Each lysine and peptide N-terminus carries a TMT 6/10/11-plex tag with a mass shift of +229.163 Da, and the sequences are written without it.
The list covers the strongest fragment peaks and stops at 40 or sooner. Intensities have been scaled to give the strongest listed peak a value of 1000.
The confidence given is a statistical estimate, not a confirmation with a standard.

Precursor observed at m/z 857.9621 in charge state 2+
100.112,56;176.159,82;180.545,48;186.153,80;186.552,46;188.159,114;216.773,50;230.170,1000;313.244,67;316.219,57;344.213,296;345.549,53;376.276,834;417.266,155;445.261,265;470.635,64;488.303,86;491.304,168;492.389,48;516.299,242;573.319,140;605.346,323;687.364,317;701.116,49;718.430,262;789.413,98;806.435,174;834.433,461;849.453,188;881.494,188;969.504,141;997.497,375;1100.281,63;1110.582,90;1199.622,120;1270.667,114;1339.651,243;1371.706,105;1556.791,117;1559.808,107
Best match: NTAGNFYINDK, probability 0.99
Modifications: only the fixed ones
Elemental formula: C71[13C]8H121N17[15N]2O23
Precursor mass error: +0.3 ppm
Bonds covered: 10 of 10
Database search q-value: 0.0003
Observed mass: 1713.910 Da
Fragment ions: {"376.276": "y1", "491.304": "y2", "605.346": "y3", "718.430": "y4", "881.494": "y5", "1199.622": "y8", "1270.667": "y9", "1371.706": "y10", "344.213": "b1", "445.261": "b2", "516.299": "b3", "573.319": "b4", "687.364": "b5", "834.433": "b6", "997.497": "b7", "1110.582": "b8", "1339.651": "b10", "316.219": "a1", "417.266": "a2", "488.303": "a3", "806.435": "a6", "969.504": "a7", "849.453": "p-NH3 2+", "230.170": "whole tag"}

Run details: The sample is from Canis lupus familiaris. APEX2 biotin-phenol labelling, SP3 digestion with trypsin, TMT10plex labelling, high-pH fractionation into 6 fractions, nanoLC on Orbitrap Fusion Lumos, data-dependent acquisition. Experimental condition: strain: MDCK-II. Proteins were cut into peptides with trypsin. Instrument | Orbitrap Fusion Lumos.